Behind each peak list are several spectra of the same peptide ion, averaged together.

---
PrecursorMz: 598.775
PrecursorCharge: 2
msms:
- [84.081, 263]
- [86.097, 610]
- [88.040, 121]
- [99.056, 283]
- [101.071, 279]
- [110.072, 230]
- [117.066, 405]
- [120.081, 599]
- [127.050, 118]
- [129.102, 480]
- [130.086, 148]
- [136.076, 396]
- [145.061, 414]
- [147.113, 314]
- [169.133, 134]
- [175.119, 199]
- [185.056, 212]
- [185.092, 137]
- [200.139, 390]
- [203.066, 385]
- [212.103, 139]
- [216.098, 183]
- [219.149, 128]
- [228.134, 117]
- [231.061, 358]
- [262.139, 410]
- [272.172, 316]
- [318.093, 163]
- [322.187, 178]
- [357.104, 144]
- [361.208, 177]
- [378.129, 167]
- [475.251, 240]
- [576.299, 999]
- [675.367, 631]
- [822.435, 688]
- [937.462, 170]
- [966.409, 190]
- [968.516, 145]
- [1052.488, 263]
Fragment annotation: y1 147.113 | y2 262.139 | y3 361.208 | y4 475.251 | y5 576.299 | y6 675.367 | y7 822.435 | y8 937.462 | y9 1052.488 | b2 145.061 | y1-H2O 129.102 | y1-NH3 130.086 | b2-H2O 127.050 | b4-H2O 357.104 | a2 117.066 | int SN[+0.9840]-H2O 185.056 | int SN[+0.9840] 203.066 | int TN 216.098 | int N[+0.9840]D 231.061 | int SN[+0.9840]D 318.093 | int N[+0.9840]DF 378.129 | imm(K-NH3) 84.081 | imm(D) 88.040 | imm(F) 120.081
Suggested sequence: GSN[+0.9840]DFVTNVDK
Chance of being right: 0.99
Modifications: deamidation on N3
Formula: C50H77N13O21
Calculated monoisotopic mass: 1195.5357 Da
Bond coverage: 9 of 10

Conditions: The sample derives from Escherichia coli. Ions fragmented via HCD.